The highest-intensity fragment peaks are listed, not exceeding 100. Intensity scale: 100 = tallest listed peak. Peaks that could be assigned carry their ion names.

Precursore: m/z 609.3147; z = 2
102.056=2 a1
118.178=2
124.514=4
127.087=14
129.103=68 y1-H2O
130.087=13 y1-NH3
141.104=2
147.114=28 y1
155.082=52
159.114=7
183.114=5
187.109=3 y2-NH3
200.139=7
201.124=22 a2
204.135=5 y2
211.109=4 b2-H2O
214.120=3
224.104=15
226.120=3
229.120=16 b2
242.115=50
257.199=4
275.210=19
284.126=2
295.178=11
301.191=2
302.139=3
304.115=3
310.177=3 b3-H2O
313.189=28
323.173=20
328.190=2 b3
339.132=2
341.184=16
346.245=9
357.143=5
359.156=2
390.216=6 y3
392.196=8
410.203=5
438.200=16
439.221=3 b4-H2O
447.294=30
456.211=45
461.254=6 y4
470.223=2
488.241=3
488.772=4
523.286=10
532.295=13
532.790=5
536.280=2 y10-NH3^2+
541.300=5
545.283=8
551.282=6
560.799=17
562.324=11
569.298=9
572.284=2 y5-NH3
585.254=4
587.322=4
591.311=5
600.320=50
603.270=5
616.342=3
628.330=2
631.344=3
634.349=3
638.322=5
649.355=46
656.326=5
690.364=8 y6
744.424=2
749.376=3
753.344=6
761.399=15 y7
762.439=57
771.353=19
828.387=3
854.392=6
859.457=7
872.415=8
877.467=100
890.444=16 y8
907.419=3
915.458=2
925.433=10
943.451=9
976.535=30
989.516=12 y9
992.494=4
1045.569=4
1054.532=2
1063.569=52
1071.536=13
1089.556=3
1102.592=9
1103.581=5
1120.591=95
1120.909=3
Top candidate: EVVEATQAWGK
Probability: 90%
Alternative assignments: -
Theoretical neutral mass: 1216.6088 Da
Error: +5.0 ppm
Intensity explained: 18%
Bond coverage: 8 of 10
Protein match: L,D-TPase catalytic domain-containing protein (C3Y92_19920, A0A4V0YRD1)
Position in protein: 186-196
Order not shown by the fragments: E1-V2, T6-Q7

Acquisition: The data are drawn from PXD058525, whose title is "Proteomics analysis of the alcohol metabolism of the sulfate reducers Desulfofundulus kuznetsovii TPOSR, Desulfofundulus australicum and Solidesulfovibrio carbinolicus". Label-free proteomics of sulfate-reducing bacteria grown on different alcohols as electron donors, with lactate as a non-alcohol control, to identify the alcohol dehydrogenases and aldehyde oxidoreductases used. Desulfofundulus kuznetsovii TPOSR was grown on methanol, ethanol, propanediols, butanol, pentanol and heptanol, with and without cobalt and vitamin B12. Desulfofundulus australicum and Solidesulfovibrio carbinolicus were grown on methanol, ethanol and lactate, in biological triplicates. Recorded for this sample: material: cells; genotype: wild type; treatment: electron donor: ethanol; dose: 20 mM; medium: sulfate basal medium with cobalt and vitamin B12; time: mid-exponential phase. The protein sample was treated with trypsin for digestion. Tandem mass spectra were obtained on Orbitrap Exploris 480 by means of HCD fragmentation.